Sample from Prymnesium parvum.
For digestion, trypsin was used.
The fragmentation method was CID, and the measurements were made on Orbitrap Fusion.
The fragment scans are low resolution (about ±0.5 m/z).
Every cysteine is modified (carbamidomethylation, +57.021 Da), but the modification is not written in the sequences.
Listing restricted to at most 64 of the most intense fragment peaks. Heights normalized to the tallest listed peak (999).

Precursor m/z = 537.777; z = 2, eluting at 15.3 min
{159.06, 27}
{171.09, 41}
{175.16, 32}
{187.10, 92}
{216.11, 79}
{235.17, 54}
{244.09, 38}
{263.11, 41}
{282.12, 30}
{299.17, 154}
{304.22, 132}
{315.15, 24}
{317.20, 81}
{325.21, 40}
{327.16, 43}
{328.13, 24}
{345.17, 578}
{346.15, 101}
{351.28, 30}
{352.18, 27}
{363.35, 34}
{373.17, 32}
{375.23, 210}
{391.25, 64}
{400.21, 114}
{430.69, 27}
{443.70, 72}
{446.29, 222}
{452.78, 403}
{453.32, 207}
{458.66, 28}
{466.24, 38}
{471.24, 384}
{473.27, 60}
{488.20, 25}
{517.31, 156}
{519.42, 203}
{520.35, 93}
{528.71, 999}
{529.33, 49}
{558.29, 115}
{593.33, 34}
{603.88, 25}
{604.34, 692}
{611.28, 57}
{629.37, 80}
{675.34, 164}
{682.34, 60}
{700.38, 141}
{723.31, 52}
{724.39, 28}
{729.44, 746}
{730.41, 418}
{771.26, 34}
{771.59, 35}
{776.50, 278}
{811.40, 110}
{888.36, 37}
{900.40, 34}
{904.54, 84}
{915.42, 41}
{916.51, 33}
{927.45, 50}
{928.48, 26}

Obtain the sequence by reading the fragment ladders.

The precursor m/z of 537.777 at charge 2+ translates to a neutral mass of 1073.539 Da.

Start at 19.018 (water plus a proton) and follow the y series from the C-terminus:
y1 175.16: +156.14 = R
y2 304.22: +129.06 = E
y3 375.23: +71.01 = A
y4 446.29: +71.06 = A
y5 517.31: +71.02 = A
y6 604.34: +87.03 = S
y7 675.34: +71.00 = A
y8 776.50: +101.16 = T
y9 904.54: +128.04 = K/Q
How far from the last y ion to MH+? 170.01 = a gap that fits A + V, or G + L/I (order open)

b series, N-terminal residue first, counted from a proton (1.007):
b2 171.09: +170.08 = a gap that fits A + V, or G + L/I (order open)
b3 299.17: +128.08 = K/Q
b4 400.21: +101.04 = T
b5 471.24: +71.03 = A
b6 558.29: +87.05 = S
b7 629.37: +71.08 = A
b8 700.38: +71.01 = A
b10 900.40: +200.02 = a gap that fits A + E, or L/I + S, or T + V (order open)
Remainder from the last b ion to MH+ minus water: 156.14 = R

Putting the steps together: [gap 170.08](K/Q)TASAAAER. This is not a full sequence.

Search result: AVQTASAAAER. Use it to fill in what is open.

170.08 Da is AV, whose residues add up to 170.106.
Whole peptide: calculated 1073.547 Da, measured 1073.539.

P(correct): 0.99
Annotation: b2+ at 171.09; y1+ at 175.16; b3-NH3+ at 282.12; b3+ at 299.17; y2+ at 304.22; y3+ at 375.23; b4+ at 400.21; y4+ at 446.29; y9++ at 452.78; b5-H2O+ at 453.32; b5+ at 471.24; y5+ at 517.31; precursor-H2O++ at 528.71; b6+ at 558.29; y6+ at 604.34; b7-H2O+ at 611.28; b7+ at 629.37; y7+ at 675.34; b8-H2O+ at 682.34; b8+ at 700.38; y8+ at 776.50; b10+ at 900.40; y9+ at 904.54